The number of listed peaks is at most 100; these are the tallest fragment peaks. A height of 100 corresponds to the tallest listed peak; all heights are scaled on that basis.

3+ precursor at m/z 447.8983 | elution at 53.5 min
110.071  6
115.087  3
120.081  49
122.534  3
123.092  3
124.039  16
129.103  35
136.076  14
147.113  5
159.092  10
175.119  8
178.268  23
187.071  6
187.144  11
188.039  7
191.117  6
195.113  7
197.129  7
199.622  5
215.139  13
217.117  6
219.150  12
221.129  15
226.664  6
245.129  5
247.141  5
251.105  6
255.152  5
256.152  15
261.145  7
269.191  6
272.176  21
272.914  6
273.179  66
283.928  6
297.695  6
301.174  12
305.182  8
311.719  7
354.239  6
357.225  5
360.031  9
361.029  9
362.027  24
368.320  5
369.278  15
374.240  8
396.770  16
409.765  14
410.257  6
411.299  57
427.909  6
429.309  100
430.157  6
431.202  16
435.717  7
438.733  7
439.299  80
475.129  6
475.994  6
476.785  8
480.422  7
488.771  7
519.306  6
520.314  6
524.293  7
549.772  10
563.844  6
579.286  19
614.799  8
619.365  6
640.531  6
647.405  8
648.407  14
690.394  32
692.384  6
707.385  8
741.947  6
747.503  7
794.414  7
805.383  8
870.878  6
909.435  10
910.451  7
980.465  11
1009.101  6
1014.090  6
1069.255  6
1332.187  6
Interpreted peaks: immonium F (120.08); y1 (175.12); a2 (187.14); b2-H2O (197.13); b2 (215.14); y4 (579.29); y10++ (614.80); y5 (707.39); y6 (794.41); y7 (909.44); b8 (910.45); y8 (980.47)
First choice: ITFADSKFQER, highly likely, 90%
Modified residues: none; Molecular formula: C60H92N16O19; Calculated monoisotopic mass: 1340.6725 Da; Precursor mass error: +0.5 ppm; Organism: Homo sapiens; Observed mass: 1340.673 Da; Order not shown by the fragments: Q9-E10

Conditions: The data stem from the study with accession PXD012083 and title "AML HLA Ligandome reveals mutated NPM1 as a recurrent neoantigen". The biological material was derived from Homo sapiens. The sample: clinical group: acute myeloid leukemia; extract: HLA-bound peptides (immunoprecipitation). Undigested sample; no protease applied. MS/MS fragmentation: HCD.